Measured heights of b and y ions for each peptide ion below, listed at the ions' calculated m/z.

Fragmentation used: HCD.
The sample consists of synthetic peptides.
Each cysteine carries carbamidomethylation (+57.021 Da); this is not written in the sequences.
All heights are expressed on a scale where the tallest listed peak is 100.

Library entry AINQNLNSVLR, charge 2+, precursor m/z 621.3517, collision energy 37
175.1190   47 [y(1)]
185.1284   41 [b(2)]
288.2030   31 [y(2)]
299.1714   14 [b(3)]
387.2714   16 [y(3)]
427.2299   4 [b(4)]
474.3035   40 [y(4)]
529.2911   1 [y(9)²⁺]
541.2729   2 [b(5)]
588.3464   84 [y(5)]
701.4304   66 [y(6)]
815.4734   100 [y(7)]
943.5320   45 [y(8)]
954.5003   11 [b(9)]
1057.5748   79 [y(9)]

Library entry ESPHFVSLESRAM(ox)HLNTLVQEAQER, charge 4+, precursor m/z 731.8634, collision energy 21
175.1190   8 [y(1)]
380.6828   20 [y(6)²⁺]
430.2170   23 [y(7)²⁺]
503.2572   32 [y(4)]
579.9507   14 [b(15)³⁺]
617.9651   18 [b(16)³⁺]
632.2998   39 [y(5)]
651.6476   23 [b(17)³⁺]
689.3423   55 [b(18)³⁺]
722.3651   100 [b(19)³⁺]
760.3584   98 [y(6)]
765.0513   8 [b(20)³⁺]
808.0655   18 [b(21)³⁺]
825.4200   11 [y(21)³⁺]
859.4268   57 [y(7)]
869.4225   15 [b(15)²⁺]
874.4307   14 [b(23)³⁺]
903.4573   13 [y(23)³⁺]
926.4440   16 [b(16)²⁺]
972.5109   10 [y(8)]

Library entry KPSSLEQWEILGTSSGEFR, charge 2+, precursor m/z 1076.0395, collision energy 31
175.1190   43 [y(1)]
226.1550   43 [b(2)]
322.1874   36 [y(2)]
513.3031   17 [b(5)]
642.3457   18 [b(6)]
682.3155   17 [y(6)]
770.4043   33 [b(7)]
840.3846   90 [y(8)]
953.4687   85 [y(9)]
956.4836   19 [b(8)]
1011.9920   50 [y(18)²⁺]
1066.5527   100 [y(10)]
1195.5953   80 [y(11)]
1198.6102   36 [b(10)]
1311.6943   23 [b(11)]
1381.6747   81 [y(12)]
1509.7333   53 [y(13)]
1638.7759   43 [y(14)]
1838.8920   20 [y(16)]

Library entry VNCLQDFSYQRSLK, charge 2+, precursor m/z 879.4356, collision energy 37
147.1128   15 [y(1)]
214.1186   66 [b(2)]
347.2289   6 [y(3)]
374.1493   96 [b(3)]
503.3300   18 [y(4)]
631.3886   21 [y(5)]
772.8799   9 [y(12)²⁺]
794.4519   22 [y(6)]
881.4839   45 [y(7)]
1028.5524   100 [y(8)]
1143.5793   72 [y(9)]
1271.6378   60 [y(10)]
1384.7219   16 [y(11)]
1544.7526   15 [y(12)]